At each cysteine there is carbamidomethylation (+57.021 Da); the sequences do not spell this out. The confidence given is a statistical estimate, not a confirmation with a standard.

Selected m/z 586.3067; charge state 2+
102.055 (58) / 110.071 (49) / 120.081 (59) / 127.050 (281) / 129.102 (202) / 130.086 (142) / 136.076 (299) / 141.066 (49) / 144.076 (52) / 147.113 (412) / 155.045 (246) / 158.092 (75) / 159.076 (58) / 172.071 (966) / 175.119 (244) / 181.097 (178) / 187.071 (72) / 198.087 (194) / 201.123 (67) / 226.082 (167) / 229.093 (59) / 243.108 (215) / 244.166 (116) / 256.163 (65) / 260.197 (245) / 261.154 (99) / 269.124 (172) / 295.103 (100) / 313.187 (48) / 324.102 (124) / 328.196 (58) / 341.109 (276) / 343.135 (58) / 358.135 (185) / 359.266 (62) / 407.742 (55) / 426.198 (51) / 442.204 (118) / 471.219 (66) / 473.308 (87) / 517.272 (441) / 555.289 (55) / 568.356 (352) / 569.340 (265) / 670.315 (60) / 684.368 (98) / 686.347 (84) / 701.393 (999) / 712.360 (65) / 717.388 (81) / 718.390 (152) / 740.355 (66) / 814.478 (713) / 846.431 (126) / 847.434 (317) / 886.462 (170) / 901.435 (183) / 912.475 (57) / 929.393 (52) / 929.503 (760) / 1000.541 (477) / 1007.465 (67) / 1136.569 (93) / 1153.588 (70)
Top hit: GNADINNNVLK, probability 99%
PTMs: none | Chemical formula: C48H82N16O18 | Observed mass: 1170.599 Da | Order taken from the database: G1-N2
Peak labels: {"y1-H2O": 129.102, "y1-NH3": 130.086, "a2": 144.076, "y1": 147.113, "b2-NH3": 155.045, "internal AD-CO": 159.076, "b2": 172.071, "internal AD": 187.071, "b3-NH3": 226.082, "internal NN": 229.093, "b3": 243.108, "y2": 260.197, "b4-NH3": 341.109, "internal NNN": 343.135, "b4": 358.135, "y3": 359.266, "y7^2": 407.742, "internal NNNV": 442.204, "b5": 471.219, "y4": 473.308, "y6-NH3": 684.368, "y6": 701.393, "y7": 814.478, "y8-NH3": 912.475, "y8": 929.503, "y9": 1000.541}

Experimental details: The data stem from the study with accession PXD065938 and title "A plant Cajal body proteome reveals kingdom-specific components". Sample species: Nicotiana benthamiana. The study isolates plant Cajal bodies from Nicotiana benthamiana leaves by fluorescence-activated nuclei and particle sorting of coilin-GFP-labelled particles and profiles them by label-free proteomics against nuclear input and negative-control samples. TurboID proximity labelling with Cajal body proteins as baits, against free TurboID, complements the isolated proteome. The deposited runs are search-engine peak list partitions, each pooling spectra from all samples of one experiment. Sample details: material: leaf nuclear fractions and isolated Cajal bodies; extract: fluorescence-activated sorted nuclei and particles, crosslink reversed; method: label-free, Orbitrap Exploris 480, top20 HCD; pooled peak list. enzyme=trypsin. Where isotope peaks gave a fragment's charge, it was converted to its singly charged m/z.